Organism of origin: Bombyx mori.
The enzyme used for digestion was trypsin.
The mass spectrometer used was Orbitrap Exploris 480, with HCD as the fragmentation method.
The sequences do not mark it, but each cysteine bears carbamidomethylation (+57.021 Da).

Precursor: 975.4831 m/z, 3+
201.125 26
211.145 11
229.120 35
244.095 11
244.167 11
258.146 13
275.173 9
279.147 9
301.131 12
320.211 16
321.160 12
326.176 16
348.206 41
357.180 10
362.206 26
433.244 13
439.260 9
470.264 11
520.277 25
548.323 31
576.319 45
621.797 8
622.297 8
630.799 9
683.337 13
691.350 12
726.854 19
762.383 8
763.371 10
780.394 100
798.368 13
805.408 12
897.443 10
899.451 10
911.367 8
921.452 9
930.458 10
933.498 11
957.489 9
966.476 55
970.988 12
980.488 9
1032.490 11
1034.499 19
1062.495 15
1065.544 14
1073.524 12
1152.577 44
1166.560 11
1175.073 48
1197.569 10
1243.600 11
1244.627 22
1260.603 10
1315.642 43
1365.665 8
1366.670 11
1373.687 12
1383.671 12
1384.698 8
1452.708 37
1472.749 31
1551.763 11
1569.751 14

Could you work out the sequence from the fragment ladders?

The precursor ion (m/z 975.4831, charge 3+) has a neutral mass of 2923.427 Da.

The y ions, taken from the C-terminus, build up from water plus a proton (19.018):
y2 275.173: +256.155 = a gap consistent with K + Q
y3 362.206: +87.033 = S
y4 433.244: +71.038 = A
y5 520.277: +87.033 = S
y6 683.337: +163.060 = Y
y7 780.394: +97.057 = P
y8 966.476: +186.082 = W
y9 1065.544: +99.068 = V
y10 1152.577: +87.033 = S
y11 1315.642: +163.065 = Y
y12 1452.708: +137.066 = H
y13 1551.763: +99.055 = V
Mass difference, last y ion to MH+: 1372.67 = a gap of unknown composition

The b ions, taken from the N-terminus, build up from a proton (1.007):
b2 229.120: +228.113 = a gap consistent with D + L/I, or E + V, or M + P
b3 326.176: +97.056 = P
b4 439.260: +113.084 = L/I
b5 576.319: +137.059 = H
b? 1260.603: +684.284 = a gap of unknown composition
b? 1373.687: +113.084 = L/I
b? 1472.749: +99.062 = V

Together the steps give [228.113]PLH[684.284]LVHYSVWPYSAS[256.155], with each open stretch written as its mass. L stands for leucine or isoleucine, which have the same mass.

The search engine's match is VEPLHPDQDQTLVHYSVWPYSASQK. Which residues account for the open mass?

VE weighs 228.111, for the gap of 228.113.
PDQDQT weighs 684.271, for the gap of 684.284.
QK weighs 256.154, for the gap of 256.155.
Calculated mass 2923.414 Da; observed 2923.427 Da.

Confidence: high
Peaks accounted for: 780.394 = y7; 966.476 = y8; 1175.073 = y20 2+; 576.319 = b5; 1152.577 = y10; 1315.642 = y11; 348.206 = internal PLH; 1452.708 = y12; 229.120 = b2; 548.323 = a5; 1472.749 = b13; 362.206 = y3; 201.125 = a2; 520.277 = y5; 726.854 = y12 2+; 326.176 = b3; 1065.544 = y9; 433.244 = y4; 258.146 = y2-NH3; 683.337 = y6; 1373.687 = b12; 805.408 = b14 2+; 301.131 = internal HY; 970.988 = b17-H2O 2+; 1166.560 = y20-NH3 2+; 1551.763 = y13; 244.095 = internal DQ; 211.145 = internal PL; 1243.600 = y21 2+; 899.451 = y23 3+; 1260.603 = b11; 763.371 = y7-NH3; 930.458 = b16 2+; 921.452 = b16-H2O 2+; 275.173 = y2; 439.260 = b4; 630.799 = b11 2+; 622.297 = b11-H2O 2+ M+1; 762.383 = y7-H2O; 621.797 = b11-H2O 2+